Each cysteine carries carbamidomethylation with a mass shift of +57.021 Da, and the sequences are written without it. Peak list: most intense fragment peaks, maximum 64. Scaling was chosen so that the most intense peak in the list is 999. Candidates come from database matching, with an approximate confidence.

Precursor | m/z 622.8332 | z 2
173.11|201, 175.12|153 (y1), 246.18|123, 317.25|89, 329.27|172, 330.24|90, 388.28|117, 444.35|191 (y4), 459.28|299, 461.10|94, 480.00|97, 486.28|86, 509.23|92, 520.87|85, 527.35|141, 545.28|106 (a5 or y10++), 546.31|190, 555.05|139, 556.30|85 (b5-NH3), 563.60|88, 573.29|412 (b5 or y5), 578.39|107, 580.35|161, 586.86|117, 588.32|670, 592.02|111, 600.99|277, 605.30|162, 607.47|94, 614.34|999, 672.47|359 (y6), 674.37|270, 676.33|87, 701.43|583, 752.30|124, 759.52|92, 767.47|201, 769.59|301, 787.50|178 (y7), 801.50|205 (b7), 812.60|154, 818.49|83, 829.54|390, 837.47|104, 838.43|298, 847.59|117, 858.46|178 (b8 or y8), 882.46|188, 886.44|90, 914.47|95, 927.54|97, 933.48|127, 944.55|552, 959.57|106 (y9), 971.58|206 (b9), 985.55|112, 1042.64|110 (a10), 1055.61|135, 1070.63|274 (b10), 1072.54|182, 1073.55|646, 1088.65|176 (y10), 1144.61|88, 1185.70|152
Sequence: RETADVEGLVR
Confidence: 99%
Chemical formula: C51H89N17O19; Calculated monoisotopic mass: 1243.6521 Da; Precursor mass error: -0.2 ppm; Matched intensity: 21%; Bond coverage: 7 of 10; Neutral mass: 1243.652 Da

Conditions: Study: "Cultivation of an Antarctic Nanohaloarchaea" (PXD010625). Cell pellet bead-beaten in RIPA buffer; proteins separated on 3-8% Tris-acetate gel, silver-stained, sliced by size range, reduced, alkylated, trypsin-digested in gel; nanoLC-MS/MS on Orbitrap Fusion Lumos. Sample details: run type: fraction series; organism: Candidatus Nanohaloarchaeum antarcticus with Halorubrum lacusprofundi (enrichment co-culture); material: cells (whole cell protein extract); extract: SDS-PAGE gel slice, in-gel trypsin digest; fraction: gel slice 175-315 kDa. Enzyme: trypsin. Mass spectrometer used: Orbitrap Fusion Lumos. Fragment m/z values are accurate only to about 0.5.